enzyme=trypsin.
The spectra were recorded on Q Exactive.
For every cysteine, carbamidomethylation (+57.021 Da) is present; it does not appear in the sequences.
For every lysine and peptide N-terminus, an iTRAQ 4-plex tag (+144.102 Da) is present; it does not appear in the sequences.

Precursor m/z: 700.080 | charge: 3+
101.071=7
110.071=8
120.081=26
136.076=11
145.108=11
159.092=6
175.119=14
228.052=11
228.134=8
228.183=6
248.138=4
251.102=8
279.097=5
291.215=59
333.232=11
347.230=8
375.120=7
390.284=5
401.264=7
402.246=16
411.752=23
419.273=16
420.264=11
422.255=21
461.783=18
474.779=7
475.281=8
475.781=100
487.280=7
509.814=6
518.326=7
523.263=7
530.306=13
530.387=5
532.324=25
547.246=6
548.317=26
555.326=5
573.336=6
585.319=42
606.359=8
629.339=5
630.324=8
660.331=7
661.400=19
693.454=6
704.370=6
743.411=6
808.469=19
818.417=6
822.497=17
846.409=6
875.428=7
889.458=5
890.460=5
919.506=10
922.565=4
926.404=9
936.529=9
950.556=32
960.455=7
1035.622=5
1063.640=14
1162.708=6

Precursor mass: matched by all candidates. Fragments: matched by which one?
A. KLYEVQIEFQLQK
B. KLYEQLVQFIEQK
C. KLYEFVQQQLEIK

KLYEQLVQFIEQK, choice B. Totals of matched b and y ions: 9 for A, 16 for B and 6 for C.

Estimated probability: 99%
Ions assigned:
- y_1, 291.215
- y_2, 419.273
- y_3, 548.317
- y_4, 661.400
- y_5, 808.469
- y_6, 936.529
- b_2, 530.387
- b_3, 693.454
- b_3++, 347.230
- b_4, 822.497
- b_4++, 411.752
- b_5, 950.556
- b_5++, 475.781
- b_6, 1063.640
- b_6++, 532.324
- b_7, 1162.708
- y_2-H2O, 401.264
- y_2-NH3, 402.246
- y_3-H2O, 530.306
- y_6-NH3, 919.506
- a_5, 922.565
- int(VQ), 228.134
- imm Q, 101.071
- imm F, 120.081
- imm Y, 136.076
- intact tag, 145.108